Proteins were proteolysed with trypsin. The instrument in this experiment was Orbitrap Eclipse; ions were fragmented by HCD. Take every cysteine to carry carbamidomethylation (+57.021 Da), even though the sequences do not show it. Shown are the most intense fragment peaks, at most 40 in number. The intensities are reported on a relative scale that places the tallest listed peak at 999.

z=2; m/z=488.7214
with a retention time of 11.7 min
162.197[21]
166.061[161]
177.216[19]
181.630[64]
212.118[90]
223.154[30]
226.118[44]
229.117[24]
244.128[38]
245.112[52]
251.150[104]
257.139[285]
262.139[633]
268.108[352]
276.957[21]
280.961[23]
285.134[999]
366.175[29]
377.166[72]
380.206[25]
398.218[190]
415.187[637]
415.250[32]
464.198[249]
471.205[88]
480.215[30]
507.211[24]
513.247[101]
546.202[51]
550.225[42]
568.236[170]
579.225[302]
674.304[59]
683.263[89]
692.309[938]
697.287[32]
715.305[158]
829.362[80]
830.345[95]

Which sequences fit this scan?
FHLDSDDK
ID confidence: 0.99

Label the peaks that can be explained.
223.154 is int. HL-CO; 229.117 is int. LD; 244.128 is y2-H2O; 245.112 is y2-NH3; 251.150 is int. HL; 257.139 is a2; 262.139 is y2; 285.134 is b2; 366.175 is int. HLD; 377.166 is y3; 380.206 is b3-H2O; 398.218 is b3; 415.187 is y7²⁺; 464.198 is y4; 513.247 is b4; 579.225 is y5; 674.304 is y6-H2O; 692.309 is y6; 697.287 is b6-H2O; 715.305 is b6; 829.362 is y7